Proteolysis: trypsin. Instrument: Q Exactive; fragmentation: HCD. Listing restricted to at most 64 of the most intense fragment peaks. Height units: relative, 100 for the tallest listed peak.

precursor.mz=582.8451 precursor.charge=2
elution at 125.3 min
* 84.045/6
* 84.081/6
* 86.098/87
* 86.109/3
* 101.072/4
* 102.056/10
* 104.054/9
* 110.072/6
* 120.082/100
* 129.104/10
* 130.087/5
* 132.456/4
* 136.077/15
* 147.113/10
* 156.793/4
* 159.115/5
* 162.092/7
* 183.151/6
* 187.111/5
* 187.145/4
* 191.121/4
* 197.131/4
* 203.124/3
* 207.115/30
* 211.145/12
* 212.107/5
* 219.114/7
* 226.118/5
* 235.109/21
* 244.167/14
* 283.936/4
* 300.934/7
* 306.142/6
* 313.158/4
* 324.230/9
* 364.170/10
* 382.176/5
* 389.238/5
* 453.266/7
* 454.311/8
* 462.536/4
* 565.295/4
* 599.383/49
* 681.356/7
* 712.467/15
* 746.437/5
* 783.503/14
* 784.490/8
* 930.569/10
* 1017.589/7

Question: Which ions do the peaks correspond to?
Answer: {"y_1+ +K": 147.113, "y_3+ +IE": 389.238, "y_5+ +PL": 599.383, "y_6+ +I": 712.467, "y_7+ +A": 783.503, "y_8+ +F": 930.569, "y_9+ +S": 1017.589, "b_2+ +FS": 235.109, "b_3+ +F": 382.176, "y_1-H2O+": 129.104, "y_1-NH3+": 130.087, "b_3-H2O+": 364.170, "a_2+": 207.115, "internal IP-CO": 183.151, "internal IP": 211.145, "internal FA": 219.114, "internal IPL": 324.230, "imm. E-H2O": 84.045, "imm. K-NH3": 84.081, "imm. L/I": 86.098, "imm. E": 102.056, "imm. F": 120.082}

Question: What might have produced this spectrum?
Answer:
  FSFAIPLIEK: 0.99

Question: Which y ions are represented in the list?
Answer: y1, y3, y5, y6, y7, y8 and y9.

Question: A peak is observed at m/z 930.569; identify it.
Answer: mz=930.569; ion=y_8+; description=the last 8 residues (FAIPLIEK), charge 1+

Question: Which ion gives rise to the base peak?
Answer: m/z 120.082 is identified as imm. F, representing the immonium ion of phenylalanine.